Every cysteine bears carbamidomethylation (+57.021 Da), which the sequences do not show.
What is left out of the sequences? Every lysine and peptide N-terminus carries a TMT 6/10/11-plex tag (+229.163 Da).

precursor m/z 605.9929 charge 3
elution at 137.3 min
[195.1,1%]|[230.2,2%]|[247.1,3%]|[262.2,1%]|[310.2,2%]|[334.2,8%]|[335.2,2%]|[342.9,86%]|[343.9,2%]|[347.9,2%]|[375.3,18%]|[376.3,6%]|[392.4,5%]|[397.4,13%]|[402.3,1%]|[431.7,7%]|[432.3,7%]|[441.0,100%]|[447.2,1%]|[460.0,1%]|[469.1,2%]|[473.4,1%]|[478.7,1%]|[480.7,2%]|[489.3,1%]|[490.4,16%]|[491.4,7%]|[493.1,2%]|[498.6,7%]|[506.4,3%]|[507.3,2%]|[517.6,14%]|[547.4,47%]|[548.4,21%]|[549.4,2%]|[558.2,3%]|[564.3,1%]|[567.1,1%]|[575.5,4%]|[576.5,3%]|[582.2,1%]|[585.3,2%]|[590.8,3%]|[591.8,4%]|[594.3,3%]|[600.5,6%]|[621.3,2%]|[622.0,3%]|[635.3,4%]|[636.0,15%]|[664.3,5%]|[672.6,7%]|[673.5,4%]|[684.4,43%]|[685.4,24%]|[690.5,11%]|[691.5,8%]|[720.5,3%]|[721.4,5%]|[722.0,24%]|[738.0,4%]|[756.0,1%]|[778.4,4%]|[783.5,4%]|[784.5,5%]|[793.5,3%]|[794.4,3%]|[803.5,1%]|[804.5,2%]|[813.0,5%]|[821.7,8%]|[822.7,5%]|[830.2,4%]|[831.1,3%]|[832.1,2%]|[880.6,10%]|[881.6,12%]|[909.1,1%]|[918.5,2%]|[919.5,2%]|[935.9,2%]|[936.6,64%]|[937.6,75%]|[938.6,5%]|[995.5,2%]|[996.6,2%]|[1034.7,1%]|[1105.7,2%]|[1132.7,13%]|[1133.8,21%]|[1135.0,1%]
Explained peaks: 342.9 y6(2+), 375.3 y3, 376.3 y3 13C, 392.4 y7(2+), 441.0 y8(2+), 490.4 y4 or b2, 498.6 y9(2+), 517.6 b7(2+), 547.4 y5, 548.4 y5 13C, 575.5 a3, 672.6 b4-H2O, 673.5 b4-H2O 13C, 684.4 y6, 685.4 y6 13C, 690.5 b4, 721.4 b11(2+), 783.5 y7, 821.7 b13(2+) or b5, 880.6 y8, 918.5 b6-H2O, 919.5 b6-H2O 13C, 936.6 b6, 1132.7 b8
What it could be: {"LFLSMDPVHGDISR": 0.99}
Modifications: only the fixed ones | Bond coverage: 7 of 13 | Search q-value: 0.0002 | Protein match: Midasin (MDN1, Q9NU22) | Organism: Homo sapiens | Order taken from the database: L1-S4, G10-D11, I12-R14

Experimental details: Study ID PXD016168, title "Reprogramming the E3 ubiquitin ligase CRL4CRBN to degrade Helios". Sample source (organism): Homo sapiens. Digestion: trypsin. Spectra were acquired by CID fragmentation; the instrument was Orbitrap Fusion Lumos. Fragments were measured at unit resolution, so match them within 0.5 m/z.